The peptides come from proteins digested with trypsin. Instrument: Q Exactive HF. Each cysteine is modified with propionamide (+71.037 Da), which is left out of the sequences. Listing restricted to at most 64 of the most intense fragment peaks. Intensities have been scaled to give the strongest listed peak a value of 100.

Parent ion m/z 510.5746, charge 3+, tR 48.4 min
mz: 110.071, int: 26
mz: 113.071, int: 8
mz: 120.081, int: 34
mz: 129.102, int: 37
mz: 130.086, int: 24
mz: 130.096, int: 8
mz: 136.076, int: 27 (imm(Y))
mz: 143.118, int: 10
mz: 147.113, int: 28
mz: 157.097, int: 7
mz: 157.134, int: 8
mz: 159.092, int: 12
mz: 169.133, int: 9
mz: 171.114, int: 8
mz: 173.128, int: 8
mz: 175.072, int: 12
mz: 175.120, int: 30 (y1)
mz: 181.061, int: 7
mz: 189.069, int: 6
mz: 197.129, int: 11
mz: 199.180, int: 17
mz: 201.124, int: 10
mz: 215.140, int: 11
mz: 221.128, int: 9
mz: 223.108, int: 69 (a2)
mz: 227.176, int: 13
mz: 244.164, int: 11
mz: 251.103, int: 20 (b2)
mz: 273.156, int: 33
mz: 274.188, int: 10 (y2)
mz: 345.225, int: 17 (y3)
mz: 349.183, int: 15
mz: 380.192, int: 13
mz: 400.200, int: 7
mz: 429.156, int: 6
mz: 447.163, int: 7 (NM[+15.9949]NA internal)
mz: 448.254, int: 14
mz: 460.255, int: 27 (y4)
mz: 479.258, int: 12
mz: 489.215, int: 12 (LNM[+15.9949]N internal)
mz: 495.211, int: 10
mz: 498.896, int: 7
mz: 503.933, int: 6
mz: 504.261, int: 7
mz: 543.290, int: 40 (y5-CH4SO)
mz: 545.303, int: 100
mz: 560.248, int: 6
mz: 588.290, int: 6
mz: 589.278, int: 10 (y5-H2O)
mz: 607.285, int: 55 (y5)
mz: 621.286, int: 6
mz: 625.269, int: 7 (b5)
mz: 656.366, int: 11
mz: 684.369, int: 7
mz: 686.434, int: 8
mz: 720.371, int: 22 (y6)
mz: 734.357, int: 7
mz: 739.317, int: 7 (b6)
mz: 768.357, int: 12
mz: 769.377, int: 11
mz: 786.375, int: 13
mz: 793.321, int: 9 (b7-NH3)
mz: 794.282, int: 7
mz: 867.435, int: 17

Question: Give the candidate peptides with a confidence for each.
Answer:
- SYLNM[+15.9949]NAIM[+15.9949]DAVR (99%)